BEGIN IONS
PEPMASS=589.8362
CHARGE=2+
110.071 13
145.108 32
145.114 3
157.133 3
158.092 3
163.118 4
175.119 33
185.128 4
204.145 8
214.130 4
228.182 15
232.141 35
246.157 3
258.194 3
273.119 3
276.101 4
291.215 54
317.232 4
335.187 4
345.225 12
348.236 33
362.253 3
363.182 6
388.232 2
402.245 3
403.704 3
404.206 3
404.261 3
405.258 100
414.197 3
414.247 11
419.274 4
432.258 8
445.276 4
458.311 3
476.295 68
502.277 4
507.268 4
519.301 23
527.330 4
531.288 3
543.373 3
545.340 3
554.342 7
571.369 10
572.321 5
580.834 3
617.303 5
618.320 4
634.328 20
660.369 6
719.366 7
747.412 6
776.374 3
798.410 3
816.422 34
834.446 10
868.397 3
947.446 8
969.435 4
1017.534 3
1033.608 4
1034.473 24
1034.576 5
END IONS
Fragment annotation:
cleaved tag	145.108
a1	204.145
b1	232.141
y1	291.215
a2	317.232
b2	345.225
y2-NH3	388.232
a3	404.261
y2	405.258
b3-H2O	414.247
b3	432.258
y3-NH3	502.277
y3	519.301
b4-H2O	527.330
b4	545.340
parent-H2O^2	580.834
y4-NH3	617.303
y4	634.328
b5	660.369
y5	747.412
y6	834.446
Peptide matches: {"[iTRAQ4plex]-SLSLN[Deamidated]NNK[iTRAQ4plex]": 0.99}
Monoisotopic mass: 1177.6546 Da; Explained intensity: 49%; Cleavages seen: 7 of 7; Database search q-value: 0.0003; From protein: Leucine-rich repeat-containing protein 57 (Lrrc57, Q9D1G5); Protein positions: 66-73; Species: Mus musculus; Measured neutral mass: 1177.658 Da

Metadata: The sample is from Mus musculus. Experimental condition: material: sperm; itraq mix: Cmtm4 knockout and wild type. Proteolysis was carried out with trypsin. Instrument = Q Exactive.